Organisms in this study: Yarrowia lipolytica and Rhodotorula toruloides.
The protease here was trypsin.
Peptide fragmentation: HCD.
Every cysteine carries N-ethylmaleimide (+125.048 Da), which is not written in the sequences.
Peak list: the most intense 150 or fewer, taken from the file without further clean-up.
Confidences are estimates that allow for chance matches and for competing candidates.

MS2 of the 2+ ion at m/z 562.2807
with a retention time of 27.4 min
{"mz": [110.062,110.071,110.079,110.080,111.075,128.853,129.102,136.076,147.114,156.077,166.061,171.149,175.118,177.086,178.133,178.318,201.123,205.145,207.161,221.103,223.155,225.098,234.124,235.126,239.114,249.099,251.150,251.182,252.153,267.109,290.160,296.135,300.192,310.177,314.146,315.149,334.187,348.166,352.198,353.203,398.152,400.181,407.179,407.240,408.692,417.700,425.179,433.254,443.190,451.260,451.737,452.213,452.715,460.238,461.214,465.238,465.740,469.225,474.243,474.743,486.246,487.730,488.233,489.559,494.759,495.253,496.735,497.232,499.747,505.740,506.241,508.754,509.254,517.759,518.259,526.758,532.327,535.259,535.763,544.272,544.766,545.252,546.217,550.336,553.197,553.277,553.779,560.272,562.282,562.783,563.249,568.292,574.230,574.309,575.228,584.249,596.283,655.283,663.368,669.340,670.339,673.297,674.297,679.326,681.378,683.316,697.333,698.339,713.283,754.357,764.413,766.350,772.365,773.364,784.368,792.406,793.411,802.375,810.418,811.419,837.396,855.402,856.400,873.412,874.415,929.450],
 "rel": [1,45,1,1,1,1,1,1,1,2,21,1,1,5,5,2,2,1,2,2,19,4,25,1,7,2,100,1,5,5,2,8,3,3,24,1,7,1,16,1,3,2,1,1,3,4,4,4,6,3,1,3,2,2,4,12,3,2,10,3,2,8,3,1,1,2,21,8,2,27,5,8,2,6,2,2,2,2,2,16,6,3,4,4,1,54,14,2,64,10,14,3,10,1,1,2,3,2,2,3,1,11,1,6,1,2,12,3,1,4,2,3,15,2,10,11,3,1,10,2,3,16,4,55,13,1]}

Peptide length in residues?
The peptide has 10 residues.

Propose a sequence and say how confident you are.
1) LHTVVMEHSA, probability 99%

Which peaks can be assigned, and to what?
imm. H at 110.071; imm. H isotope at 111.075; y2 at 177.086; internal TV at 201.123; internal HT-H2O at 221.103; a2 at 223.155; internal HS at 225.098; internal HT at 239.114; internal EH-H2O at 249.099; b2 at 251.150; b2 isotope at 252.153; internal EH at 267.109; y3-H2O at 296.135; internal TVV at 300.192; y3 at 314.146; y3 isotope at 315.149; b3-H2O at 334.187; b3 at 352.198; b3 isotope at 353.203; internal MEH at 398.152; y4-H2O at 425.179; b4-H2O at 433.254; y4 at 443.190; b8-H2O²⁺ at 465.238; b8-H2O²⁺ isotope at 465.740; b8²⁺ at 474.243; b8²⁺ isotope at 474.743; y9-H2O²⁺ at 496.735; y9-H2O²⁺ isotope at 497.232; y9²⁺ at 505.740; y9²⁺ isotope at 506.241; b9-H2O²⁺ at 508.754; b9-H2O²⁺ isotope at 509.254; b9²⁺ at 517.759; b9²⁺ isotope at 518.259; b5-H2O at 532.327; b5 at 550.336; p-H2O²⁺ at 553.277; p-H2O²⁺ isotope at 553.779; p²⁺ at 562.282; p²⁺ isotope at 562.783; y5 at 574.230; y6-H2O at 655.283; b6-H2O at 663.368; y6 at 673.297; y6 isotope at 674.297; b6 at 681.378; y7-H2O at 754.357; y7 at 772.365; y7 isotope at 773.364; b7-H2O at 792.406; b7-H2O isotope at 793.411; b7 at 810.418; b7 isotope at 811.419; y8-H2O at 855.402; y8-H2O isotope at 856.400; y8 at 873.412; y8 isotope at 874.415

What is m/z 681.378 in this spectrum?
The ion observed at m/z 681.378 is b6. It represents the first 6 residues (LHTVVM), charge 1+.

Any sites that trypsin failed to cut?
Missed sites: 0.